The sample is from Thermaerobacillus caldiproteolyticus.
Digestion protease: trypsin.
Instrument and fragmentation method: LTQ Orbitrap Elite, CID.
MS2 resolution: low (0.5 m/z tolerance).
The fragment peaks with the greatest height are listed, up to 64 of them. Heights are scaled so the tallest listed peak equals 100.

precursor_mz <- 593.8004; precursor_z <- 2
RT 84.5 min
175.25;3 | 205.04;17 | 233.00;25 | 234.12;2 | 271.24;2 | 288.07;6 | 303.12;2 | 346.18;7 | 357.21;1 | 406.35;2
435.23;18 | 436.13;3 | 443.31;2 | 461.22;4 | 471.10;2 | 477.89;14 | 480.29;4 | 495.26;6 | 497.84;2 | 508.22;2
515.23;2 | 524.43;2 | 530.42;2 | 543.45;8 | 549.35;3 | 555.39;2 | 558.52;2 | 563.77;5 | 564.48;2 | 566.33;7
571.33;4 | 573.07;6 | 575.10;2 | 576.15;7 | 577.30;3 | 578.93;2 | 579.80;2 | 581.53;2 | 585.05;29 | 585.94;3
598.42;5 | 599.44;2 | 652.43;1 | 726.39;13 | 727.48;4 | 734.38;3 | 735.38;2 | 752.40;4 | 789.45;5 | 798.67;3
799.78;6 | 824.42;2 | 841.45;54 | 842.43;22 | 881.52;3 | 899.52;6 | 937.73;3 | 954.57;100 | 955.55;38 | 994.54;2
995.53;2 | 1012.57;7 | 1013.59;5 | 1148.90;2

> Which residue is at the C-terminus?
Arginine, i.e. R.

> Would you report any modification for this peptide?
No modification to report.

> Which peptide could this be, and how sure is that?
1) TMIDQYFIR [99%]

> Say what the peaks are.
175.25  y1
205.04  a2
233.00  b2
288.07  y2
346.18  b3
435.23  y3
436.13  y3 isotope
443.31  b4-H2O
461.22  b4
477.89  y7++
543.45  y8++
571.33  b5-H2O
585.05  p-H2O++
598.42  y4
599.44  y4 isotope
726.39  y5
727.48  y5 isotope
734.38  b6-H2O
752.40  b6
841.45  y6
842.43  y6 isotope
881.52  b7-H2O
899.52  b7
954.57  y7
955.55  y7 isotope
994.54  b8-H2O
995.53  b8-NH3
1012.57  b8
1013.59  b8 isotope

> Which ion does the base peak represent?
The peak at m/z 954.57 belongs to y7, i.e. the last 7 residues (IDQYFIR), charge 1+.

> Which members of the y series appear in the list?
y1, y2, y3, y4, y5, y6, y7 and y8.

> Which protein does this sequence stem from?
nicotinate phosphoribosyltransferase (HNR31_000597, A0A7V9Z4G4), residues 256 to 264.